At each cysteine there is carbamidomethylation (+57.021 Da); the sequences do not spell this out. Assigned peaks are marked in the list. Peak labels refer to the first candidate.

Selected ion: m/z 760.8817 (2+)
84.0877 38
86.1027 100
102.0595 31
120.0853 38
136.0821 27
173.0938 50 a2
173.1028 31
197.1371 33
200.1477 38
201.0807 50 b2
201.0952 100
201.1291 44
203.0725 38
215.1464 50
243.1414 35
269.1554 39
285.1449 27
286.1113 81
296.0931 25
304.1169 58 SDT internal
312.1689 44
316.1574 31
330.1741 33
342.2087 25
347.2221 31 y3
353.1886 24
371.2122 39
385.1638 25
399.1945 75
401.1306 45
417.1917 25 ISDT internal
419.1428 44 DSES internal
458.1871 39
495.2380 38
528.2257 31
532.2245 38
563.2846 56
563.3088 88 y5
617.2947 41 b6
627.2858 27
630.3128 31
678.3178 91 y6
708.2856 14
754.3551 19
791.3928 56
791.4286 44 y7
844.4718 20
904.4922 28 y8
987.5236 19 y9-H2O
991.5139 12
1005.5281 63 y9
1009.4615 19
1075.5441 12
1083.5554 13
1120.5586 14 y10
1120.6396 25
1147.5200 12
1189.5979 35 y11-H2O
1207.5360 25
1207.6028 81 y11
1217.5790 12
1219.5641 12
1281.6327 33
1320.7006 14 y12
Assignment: AEISDTLLDSESIK, secure, 99%
Elemental formula: C64H109N15O27
Error: -8.5 ppm
Backbone bonds with an ion: 9 of 13
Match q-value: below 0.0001
Source protein: ATP-dependent protease ATPase subunit HslU (hslU, A0A7K1P172)
Order taken from the database: A1-E2, S10-E11, S12-K14

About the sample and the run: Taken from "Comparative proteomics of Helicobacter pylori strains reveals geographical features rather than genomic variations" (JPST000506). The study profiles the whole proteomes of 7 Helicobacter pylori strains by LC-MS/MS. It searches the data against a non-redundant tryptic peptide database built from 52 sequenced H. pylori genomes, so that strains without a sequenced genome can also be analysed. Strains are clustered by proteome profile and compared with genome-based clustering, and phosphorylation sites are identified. Bacterial cell lysates digested with trypsin, with phosphopeptide analysis; LC-MS/MS on Q Exactive and TripleTOF 5600 instruments. Recorded for this sample: organism: Helicobacter pylori. Digestion of the proteins employed trypsin.